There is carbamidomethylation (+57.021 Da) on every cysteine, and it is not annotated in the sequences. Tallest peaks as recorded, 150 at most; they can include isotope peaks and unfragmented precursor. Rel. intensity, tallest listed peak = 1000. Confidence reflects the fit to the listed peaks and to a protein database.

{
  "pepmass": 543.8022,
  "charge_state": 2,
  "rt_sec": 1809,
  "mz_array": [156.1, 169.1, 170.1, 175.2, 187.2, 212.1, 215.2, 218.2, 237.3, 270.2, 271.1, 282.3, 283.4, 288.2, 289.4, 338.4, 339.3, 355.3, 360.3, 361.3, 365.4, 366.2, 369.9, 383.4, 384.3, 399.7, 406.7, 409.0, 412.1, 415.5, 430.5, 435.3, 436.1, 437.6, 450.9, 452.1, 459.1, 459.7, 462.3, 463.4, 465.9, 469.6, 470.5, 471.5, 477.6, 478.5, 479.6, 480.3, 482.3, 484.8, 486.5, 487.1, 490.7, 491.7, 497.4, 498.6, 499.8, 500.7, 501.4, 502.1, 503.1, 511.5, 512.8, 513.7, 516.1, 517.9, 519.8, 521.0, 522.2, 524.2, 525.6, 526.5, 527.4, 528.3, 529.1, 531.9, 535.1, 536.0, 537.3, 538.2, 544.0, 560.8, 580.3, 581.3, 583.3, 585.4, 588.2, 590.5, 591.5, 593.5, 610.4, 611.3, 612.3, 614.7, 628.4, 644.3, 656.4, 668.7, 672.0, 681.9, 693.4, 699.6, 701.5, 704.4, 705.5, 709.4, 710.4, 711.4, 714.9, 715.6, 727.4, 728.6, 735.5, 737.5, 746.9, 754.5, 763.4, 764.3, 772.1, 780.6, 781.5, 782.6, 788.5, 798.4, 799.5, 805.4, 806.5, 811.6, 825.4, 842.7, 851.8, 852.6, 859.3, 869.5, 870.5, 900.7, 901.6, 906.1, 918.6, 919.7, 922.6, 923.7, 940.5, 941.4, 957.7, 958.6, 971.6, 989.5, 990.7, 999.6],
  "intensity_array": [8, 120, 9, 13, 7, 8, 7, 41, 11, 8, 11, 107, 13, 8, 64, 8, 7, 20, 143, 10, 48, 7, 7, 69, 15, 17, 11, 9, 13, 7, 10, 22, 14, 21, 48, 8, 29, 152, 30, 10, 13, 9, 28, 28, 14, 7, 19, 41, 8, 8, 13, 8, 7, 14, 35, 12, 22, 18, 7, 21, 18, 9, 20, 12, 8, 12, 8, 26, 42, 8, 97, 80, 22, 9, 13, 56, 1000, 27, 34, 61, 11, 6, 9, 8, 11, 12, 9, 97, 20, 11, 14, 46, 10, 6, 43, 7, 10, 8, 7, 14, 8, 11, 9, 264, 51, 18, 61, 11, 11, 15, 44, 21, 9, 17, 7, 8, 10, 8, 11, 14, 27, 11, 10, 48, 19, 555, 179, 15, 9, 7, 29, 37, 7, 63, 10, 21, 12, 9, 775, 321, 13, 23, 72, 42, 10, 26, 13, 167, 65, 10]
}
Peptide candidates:
1) PALTNMVAAAK (99%)
Calculated mass: 1085.5903 Da
Precursor error: -0.4 ppm
Share of listed intensity explained: 73%
Backbone bonds with an ion: 10 of 10
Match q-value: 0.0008
Order taken from the database: none
Assigned peaks: y2 at 218.2 | y3 at 289.4 | y4 at 360.3 | y6 at 590.5 | y7 at 704.4 | y8 at 805.4 | y9 at 918.6 | y9++ at 459.7 | y10 at 989.5 | b2 at 169.1 | b3 at 282.3 | b4 at 383.4 | b5 at 497.4 | b6 at 628.4 | b7 at 727.4 | b8 at 798.4 | b9 at 869.5 | b10 at 940.5 | b5-NH3 at 480.3 | b6-NH3 at 611.3 | b7-NH3 at 710.4 | b8-NH3 at 781.5 | b9-NH3 at 852.6 | prec-H2O++ at 535.1 | y4 iso1 at 361.3 | b4 iso1 at 384.3 | b5 iso1 at 498.6 | y6 iso1 at 591.5 | b6-NH3 iso1 at 612.3 | y7 iso1 at 705.5 | b7-NH3 iso1 at 711.4 | b7 iso1 at 728.6 | b8-NH3 iso1 at 782.6 | b8 iso1 at 799.5 | y8 iso1 at 806.5 | b9 iso1 at 870.5 | y9 iso1 at 919.7 | b10 iso1 at 941.4 | y10 iso1 at 990.7

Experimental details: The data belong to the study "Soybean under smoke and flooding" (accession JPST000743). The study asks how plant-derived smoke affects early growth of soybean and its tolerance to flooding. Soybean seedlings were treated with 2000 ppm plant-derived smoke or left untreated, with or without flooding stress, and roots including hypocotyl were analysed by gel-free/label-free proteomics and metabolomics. Sample details: organism: Glycine max. Proteins were proteolysed with trypsin. Measurements were performed with LTQ Orbitrap as the instrument. Fragment tolerance: 0.5 m/z.